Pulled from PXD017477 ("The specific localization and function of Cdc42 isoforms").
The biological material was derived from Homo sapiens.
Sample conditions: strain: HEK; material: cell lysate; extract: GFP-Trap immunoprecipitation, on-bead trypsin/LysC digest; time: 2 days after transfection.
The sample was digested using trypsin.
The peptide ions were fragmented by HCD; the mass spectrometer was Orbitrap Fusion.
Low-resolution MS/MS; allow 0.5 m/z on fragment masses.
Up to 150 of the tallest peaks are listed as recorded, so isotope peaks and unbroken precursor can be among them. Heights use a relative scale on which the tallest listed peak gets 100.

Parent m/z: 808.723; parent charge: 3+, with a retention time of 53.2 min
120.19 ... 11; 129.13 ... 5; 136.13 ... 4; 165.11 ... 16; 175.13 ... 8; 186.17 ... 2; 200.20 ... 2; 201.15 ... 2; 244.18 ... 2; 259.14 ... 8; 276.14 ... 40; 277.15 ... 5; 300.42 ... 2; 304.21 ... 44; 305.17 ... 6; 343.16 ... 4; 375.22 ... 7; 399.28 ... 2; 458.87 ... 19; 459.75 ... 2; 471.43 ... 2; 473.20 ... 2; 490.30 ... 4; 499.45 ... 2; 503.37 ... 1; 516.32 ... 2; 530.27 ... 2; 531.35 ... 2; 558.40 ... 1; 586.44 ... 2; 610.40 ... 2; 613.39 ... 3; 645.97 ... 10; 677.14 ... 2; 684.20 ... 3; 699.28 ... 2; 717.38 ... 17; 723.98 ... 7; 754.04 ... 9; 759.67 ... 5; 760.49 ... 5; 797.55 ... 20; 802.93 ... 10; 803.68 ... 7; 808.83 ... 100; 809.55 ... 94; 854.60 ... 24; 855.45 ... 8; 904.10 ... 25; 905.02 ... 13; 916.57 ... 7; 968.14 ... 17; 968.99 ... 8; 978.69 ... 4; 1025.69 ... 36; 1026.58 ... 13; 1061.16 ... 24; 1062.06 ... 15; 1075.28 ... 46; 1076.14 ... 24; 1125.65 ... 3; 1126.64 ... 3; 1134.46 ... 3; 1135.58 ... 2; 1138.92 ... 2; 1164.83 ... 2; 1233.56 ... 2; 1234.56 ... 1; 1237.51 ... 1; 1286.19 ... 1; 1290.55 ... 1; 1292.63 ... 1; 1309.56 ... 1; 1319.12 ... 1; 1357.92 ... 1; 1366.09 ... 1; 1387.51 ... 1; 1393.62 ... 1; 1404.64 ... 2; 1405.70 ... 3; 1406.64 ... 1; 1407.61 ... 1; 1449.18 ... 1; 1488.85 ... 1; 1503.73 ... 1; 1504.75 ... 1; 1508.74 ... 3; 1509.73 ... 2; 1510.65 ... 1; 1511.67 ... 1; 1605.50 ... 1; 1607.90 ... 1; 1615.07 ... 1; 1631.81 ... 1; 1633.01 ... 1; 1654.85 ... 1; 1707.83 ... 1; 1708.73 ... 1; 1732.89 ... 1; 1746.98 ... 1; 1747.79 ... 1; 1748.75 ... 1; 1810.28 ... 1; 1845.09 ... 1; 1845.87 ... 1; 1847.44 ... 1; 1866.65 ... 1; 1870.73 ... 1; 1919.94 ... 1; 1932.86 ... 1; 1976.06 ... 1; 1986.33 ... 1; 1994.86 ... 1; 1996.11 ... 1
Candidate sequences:
#1 FQVDKVNFHMFDVGGQRDER: almost certain
Elemental formula: C106H158N32O32S | Intensity explained: 51% | Backbone bonds with an ion: 13 of 19 | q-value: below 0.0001 | Precursor neutral mass: 2423.147 Da | Residues whose order the peaks leave open: M10-F11, V13-D18
Fragment matches: 175.13 y1, 304.21 y2, 458.87 y8++, 516.32 y9++, 1309.56 y11, 723.98 y12++, 797.55 y13++, 1707.83 y14, 854.60 y14++, 904.10 y15++, 968.14 y16++, 645.97 y16+++, 1025.69 y17++, 684.20 y17+++, 1075.28 y18++, 1138.92 y19++, 759.67 y19+++, 276.14 b2, 375.22 b3, 490.30 b4, 717.38 b6, 978.69 b8, 1393.62 b11, 1508.74 b12, 1061.16 b18++, 1125.65 b19++, 1292.63 y11-NH3, 259.14 b2-NH3, 473.20 b4-NH3, 699.28 b6-H2O, 754.04 y19-H2O+++ or y19-NH3+++, 802.93 precursor-H2O+++, 120.19 imm(F), 1509.73 b12 iso1, 1708.73 y14 iso1